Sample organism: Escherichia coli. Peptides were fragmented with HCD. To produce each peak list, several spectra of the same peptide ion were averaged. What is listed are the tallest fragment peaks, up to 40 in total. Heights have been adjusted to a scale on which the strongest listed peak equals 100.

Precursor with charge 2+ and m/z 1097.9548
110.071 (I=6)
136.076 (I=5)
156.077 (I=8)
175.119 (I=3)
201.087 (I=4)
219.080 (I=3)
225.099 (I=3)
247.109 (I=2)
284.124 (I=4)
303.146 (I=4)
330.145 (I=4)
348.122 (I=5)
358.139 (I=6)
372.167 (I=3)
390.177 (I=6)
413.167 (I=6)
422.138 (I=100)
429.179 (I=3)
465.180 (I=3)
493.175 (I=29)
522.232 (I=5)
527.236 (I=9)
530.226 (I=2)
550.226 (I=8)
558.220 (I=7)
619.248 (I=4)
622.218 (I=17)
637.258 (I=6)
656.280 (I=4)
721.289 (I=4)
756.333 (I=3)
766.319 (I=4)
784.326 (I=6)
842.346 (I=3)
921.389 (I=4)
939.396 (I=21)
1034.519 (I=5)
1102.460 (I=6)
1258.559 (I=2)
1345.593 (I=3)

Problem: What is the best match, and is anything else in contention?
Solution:
1. Q(-17.03)YM(+15.99)AEVESGVYPGEEHSFH	99%

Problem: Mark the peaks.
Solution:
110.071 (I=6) H immonium
136.076 (I=5) Y immonium
156.077 (I=8) y1
175.119 (I=3) ?
201.087 (I=4) AE internal
219.080 (I=3) M(+15.99)A internal
225.099 (I=3) HS internal
247.109 (I=2) a2
284.124 (I=4) PGE internal
303.146 (I=4) y2
330.145 (I=4) ?
348.122 (I=5) M(+15.99)AE internal
358.139 (I=6) b3-CH4SO
372.167 (I=3) y3-H2O
390.177 (I=6) y3
413.167 (I=6) PGEE internal
422.138 (I=100) b3
429.179 (I=3) b4-CH4SO
465.180 (I=3) a4
493.175 (I=29) b4
522.232 (I=5) ?
527.236 (I=9) y4
530.226 (I=2) ?
550.226 (I=8) PGEEH internal
558.220 (I=7) b5-CH4SO
619.248 (I=4) ?
622.218 (I=17) b5
637.258 (I=6) PGEEHS internal
656.280 (I=4) y5
721.289 (I=4) b6
756.333 (I=3) ?
766.319 (I=4) ?
784.326 (I=6) ?
842.346 (I=3) y7
921.389 (I=4) y8-H2O
939.396 (I=21) y8
1034.519 (I=5) ?
1102.460 (I=6) y9
1258.559 (I=2) y11
1345.593 (I=3) y12

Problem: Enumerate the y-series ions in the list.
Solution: y1, y2, y3, y4, y5, y7, y8, y9, y11 and y12.

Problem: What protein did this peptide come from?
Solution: 3-methyl-2-oxobutanoate hydroxymethyltransferase (panB, P31057), residues 246 to 264.

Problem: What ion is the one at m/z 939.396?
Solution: What appears at m/z 939.396 is y8, namely the last 8 residues (PGEEHSFH), charge 1+.